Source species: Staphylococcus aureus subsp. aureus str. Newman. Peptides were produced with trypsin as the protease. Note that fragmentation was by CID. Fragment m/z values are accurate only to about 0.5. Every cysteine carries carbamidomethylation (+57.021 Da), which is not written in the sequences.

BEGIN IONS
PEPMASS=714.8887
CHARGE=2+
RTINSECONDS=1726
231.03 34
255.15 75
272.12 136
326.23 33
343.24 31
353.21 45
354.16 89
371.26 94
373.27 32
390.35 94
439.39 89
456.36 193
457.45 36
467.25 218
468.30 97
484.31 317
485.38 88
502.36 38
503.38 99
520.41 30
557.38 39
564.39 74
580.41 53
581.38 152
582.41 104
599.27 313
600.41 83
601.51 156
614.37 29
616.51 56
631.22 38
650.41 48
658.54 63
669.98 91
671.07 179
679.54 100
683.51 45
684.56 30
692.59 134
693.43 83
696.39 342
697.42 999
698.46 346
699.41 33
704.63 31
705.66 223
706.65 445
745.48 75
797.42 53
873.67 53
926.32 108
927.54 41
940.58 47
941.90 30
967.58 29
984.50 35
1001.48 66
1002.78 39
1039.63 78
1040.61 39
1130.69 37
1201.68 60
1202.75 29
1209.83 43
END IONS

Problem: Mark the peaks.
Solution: 390.35 [y3], 503.38 [y4], 601.51 [y10(2+)], 616.51 [y5], 658.54 [y11(2+)], 745.48 [y6], 873.67 [y7], 926.32 [b8], 1039.63 [b9], 1040.61 [b9 iso1], 1130.69 [y9], 1201.68 [y10], 1202.75 [y10 iso1]

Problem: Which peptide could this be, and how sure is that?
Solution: LNAEQKEILNEK (prob. 99%)

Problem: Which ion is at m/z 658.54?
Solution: You are looking at y11(2+) at m/z 658.54, which corresponds to the last 11 residues (NAEQKEILNEK), charge 2+.

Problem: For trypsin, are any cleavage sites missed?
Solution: Uncut after K6; total 1.

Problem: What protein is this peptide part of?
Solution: Oligopeptide transport system permease protein (NWMN_0856, A0A0H3KFE0), residues 40 to 51.